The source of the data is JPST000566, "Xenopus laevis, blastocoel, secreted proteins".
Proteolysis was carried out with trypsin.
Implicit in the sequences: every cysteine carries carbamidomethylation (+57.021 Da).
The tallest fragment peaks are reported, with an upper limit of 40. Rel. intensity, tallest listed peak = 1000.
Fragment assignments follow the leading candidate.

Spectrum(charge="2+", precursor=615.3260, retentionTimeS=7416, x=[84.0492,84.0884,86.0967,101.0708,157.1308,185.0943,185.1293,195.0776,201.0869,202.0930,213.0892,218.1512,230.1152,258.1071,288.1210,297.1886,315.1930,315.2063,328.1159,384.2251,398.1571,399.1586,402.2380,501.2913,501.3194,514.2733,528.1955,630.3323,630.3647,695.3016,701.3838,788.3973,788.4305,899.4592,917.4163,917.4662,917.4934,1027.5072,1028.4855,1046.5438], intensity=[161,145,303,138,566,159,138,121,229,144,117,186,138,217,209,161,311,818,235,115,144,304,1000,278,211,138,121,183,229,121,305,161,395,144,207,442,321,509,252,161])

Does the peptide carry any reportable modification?
None to report.

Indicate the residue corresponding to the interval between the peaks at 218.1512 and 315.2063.
Gap: 97.0551 | Match: proline (P) | Residue mass: 97.0528

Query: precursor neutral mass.
Computed: 1228.637 Da. Method: (m/z − 1.00728) × 2.

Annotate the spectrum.
86.0967  imm(L/I)
101.0708  imm(Q)
157.1308  a2
185.0943  internal SP
185.1293  b2
201.0869  internal AE
218.1512  y2
230.1152  internal QE-CO
258.1071  internal QE
288.1210  internal ESA
297.1886  y3-H2O
315.2063  y3
384.2251  y4-H2O
402.2380  y4
501.2913  y5
514.2733  y10-H2O^2
630.3323  y6
701.3838  y7
788.4305  y8
899.4592  y9-H2O
917.4662  y9
1027.5072  y10-H2O
1028.4855  y10-NH3

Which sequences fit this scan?
AIQESAEVSPAK - confident

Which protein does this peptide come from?
Band 4.1-like protein 2 isoform X1 (epb41l2.L, A0A8J1KNI1), residues 575 to 586; number of other genes with the same peptide: 1.

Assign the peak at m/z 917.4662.
Peak at m/z 917.4662, assigned y9: the last 9 residues (ESAEVSPAK), charge 1+.

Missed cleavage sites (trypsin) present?
It has none.

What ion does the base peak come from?
The peak at m/z 402.2380 is y4: the last 4 residues (SPAK), charge 1+.